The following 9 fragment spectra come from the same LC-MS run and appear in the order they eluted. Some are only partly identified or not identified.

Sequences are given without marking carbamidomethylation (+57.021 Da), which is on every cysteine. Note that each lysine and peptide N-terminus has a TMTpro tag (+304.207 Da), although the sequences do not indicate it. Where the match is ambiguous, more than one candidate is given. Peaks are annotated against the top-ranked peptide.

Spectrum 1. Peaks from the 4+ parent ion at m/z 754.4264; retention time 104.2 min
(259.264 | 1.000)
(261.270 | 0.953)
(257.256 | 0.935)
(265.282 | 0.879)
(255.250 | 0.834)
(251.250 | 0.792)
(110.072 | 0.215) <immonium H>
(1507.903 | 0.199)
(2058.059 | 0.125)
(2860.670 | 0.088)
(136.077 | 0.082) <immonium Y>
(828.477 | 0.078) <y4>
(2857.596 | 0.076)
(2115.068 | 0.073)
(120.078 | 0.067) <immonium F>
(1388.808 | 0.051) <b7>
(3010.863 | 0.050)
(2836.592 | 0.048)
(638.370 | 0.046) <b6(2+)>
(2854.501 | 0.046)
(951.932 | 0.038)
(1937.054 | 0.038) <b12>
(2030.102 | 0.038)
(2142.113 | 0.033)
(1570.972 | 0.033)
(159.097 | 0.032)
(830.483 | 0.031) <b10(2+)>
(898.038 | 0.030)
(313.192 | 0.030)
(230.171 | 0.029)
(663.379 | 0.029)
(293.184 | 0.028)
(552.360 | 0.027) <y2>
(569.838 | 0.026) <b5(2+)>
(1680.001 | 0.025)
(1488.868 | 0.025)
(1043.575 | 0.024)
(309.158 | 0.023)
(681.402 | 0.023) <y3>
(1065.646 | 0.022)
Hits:
  TANKDHLVTAYNHLFETK, fairly confident

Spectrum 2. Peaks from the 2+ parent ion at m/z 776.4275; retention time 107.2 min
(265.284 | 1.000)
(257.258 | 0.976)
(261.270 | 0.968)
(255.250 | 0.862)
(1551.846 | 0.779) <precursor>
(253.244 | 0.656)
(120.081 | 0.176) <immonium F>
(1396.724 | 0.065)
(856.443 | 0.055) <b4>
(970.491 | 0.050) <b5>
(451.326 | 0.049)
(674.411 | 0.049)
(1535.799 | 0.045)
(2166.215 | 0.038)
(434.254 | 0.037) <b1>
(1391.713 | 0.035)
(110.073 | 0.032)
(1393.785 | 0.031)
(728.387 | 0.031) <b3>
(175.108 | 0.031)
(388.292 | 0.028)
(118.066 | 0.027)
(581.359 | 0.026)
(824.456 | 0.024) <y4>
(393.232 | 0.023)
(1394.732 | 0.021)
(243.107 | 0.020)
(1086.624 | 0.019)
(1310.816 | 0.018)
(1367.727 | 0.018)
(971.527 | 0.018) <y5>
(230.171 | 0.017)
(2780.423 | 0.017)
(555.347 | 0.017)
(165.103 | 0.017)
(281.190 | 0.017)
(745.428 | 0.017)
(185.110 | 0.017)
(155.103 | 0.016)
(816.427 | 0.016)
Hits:
  EFFQNMK, fairly confident

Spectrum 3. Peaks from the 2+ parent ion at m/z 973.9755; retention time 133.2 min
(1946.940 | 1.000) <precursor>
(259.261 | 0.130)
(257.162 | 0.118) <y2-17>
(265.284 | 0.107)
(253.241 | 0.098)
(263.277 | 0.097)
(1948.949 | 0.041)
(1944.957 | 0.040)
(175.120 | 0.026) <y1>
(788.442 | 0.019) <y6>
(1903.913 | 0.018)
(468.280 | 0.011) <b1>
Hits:
  YCMTPSDWTNLVR, fairly confident

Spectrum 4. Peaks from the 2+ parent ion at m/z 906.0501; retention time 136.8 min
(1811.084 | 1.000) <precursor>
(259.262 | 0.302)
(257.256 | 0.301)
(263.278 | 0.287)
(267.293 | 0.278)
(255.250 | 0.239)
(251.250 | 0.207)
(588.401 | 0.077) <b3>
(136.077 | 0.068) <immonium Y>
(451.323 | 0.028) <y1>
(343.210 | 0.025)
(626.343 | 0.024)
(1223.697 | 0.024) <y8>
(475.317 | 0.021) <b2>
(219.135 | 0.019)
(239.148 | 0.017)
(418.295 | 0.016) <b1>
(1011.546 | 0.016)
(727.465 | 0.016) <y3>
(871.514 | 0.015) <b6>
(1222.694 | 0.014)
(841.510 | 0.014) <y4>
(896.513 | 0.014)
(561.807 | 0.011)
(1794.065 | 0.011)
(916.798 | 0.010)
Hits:
  LGIPDAVNYIK, fairly confident

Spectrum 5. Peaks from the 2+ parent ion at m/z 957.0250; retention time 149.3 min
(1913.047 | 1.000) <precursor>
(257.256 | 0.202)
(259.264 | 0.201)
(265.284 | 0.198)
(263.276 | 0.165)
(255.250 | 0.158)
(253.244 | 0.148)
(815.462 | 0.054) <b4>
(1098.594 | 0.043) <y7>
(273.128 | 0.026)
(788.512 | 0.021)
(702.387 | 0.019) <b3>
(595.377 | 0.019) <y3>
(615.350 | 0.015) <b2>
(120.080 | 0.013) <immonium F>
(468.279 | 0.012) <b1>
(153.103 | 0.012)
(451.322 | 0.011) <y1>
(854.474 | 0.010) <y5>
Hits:
  YFSLPFCVGSK, fairly confident

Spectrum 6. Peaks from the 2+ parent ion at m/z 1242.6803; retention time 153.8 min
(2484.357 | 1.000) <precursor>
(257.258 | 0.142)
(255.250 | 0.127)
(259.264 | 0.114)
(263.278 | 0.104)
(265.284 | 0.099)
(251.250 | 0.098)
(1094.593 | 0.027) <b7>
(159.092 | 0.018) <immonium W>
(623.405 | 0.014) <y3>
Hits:
  GQSAWFLPAQADWVATK, tentative

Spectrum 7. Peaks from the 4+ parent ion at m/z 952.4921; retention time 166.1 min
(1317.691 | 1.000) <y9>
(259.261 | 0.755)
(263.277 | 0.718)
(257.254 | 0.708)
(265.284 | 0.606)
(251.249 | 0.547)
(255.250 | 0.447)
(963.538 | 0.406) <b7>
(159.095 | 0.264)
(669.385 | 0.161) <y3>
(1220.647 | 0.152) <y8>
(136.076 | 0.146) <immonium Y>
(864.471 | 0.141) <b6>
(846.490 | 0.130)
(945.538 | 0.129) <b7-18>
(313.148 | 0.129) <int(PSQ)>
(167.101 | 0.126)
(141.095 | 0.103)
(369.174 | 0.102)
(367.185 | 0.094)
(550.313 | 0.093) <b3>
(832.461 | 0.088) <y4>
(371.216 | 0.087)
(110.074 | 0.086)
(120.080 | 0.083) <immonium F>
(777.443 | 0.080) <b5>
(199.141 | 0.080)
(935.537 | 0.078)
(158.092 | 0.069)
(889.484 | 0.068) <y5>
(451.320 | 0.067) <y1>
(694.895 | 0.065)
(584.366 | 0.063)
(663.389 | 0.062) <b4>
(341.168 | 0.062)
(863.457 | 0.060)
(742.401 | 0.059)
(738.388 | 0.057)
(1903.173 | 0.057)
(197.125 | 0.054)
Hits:
  STGLNSVPSQILEGQWAAQSMPPSFGYSMK, fairly confident

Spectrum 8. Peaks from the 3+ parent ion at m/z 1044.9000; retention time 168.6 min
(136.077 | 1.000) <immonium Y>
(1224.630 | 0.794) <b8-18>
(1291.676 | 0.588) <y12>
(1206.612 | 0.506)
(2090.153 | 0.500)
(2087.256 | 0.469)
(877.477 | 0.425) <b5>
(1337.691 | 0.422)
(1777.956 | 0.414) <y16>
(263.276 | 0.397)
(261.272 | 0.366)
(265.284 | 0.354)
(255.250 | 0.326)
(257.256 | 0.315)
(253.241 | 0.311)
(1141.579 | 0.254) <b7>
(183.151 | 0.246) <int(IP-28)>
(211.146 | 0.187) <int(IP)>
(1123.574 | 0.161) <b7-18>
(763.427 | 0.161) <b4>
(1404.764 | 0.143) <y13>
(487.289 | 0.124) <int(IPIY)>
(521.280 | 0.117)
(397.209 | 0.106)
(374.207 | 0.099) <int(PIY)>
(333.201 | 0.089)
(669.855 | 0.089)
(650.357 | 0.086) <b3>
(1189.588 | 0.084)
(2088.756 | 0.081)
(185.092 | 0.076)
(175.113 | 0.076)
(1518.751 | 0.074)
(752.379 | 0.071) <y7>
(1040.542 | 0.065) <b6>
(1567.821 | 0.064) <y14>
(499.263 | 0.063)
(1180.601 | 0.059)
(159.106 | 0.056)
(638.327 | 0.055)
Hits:
  MDVLNYTTIPIYLPEITVGPHQGTR, fairly confident

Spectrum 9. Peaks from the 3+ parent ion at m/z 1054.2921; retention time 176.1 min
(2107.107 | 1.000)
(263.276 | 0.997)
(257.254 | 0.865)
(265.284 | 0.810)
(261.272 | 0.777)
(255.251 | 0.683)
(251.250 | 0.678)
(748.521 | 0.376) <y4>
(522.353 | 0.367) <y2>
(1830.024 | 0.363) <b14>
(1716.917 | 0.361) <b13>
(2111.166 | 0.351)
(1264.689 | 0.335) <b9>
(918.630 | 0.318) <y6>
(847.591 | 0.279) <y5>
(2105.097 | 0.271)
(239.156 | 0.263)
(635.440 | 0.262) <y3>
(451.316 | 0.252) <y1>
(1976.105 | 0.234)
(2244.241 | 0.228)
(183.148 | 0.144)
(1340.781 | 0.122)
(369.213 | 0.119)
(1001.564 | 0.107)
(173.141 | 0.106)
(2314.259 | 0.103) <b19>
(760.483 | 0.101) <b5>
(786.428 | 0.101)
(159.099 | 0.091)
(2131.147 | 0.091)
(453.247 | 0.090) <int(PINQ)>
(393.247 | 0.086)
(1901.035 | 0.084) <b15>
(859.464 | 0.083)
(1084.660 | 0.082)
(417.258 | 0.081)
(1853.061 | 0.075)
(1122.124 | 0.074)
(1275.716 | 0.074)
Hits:
  AGLITNFNEPINQIATQIAVLIAK, fairly confident

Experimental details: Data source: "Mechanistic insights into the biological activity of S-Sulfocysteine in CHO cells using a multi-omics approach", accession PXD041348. Species: Cricetulus griseus. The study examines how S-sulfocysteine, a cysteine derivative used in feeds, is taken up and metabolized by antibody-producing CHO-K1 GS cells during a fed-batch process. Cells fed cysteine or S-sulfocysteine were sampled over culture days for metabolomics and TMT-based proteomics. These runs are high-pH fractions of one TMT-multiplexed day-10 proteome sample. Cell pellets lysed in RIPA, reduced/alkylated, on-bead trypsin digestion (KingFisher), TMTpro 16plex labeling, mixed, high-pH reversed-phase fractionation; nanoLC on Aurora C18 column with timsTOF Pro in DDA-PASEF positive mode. Recorded for this sample: run type: fraction series; strain: CHO-K1 GS; material: cells; extract: tryptic peptides, high pH reversed-phase fraction; fraction: fraction 4. The digesting enzyme was trypsin. Instrument for these spectra: timsTOF Pro.